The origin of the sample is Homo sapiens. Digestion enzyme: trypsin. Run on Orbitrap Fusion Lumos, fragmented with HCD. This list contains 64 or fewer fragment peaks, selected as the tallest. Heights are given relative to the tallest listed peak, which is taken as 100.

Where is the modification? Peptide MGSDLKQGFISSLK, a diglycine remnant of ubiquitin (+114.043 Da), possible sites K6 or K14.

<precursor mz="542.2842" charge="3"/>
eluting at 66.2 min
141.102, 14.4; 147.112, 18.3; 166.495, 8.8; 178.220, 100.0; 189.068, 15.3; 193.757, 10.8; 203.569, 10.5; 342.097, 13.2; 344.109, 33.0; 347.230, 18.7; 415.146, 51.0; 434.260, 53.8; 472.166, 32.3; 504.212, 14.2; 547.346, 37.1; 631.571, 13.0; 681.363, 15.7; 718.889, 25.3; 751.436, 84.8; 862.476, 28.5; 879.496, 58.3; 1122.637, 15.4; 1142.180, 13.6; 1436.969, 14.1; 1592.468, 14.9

Evidence: y4 at 434.260, y7 at 751.436 and y8 at 879.496. Fits K6. Does not fit K14. The modification sits at K6, so the peptide is MGSDLK[+114.0429]QGFISSLK.

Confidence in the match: almost certain
Interpreted peaks: 751.436 -> y7; 879.496 -> y8; 434.260 -> y4; 547.346 -> y5; 862.476 -> y8-17; 718.889 -> y12^2; 347.230 -> y3; 147.112 -> y1; 189.068 -> b2; 504.212 -> b5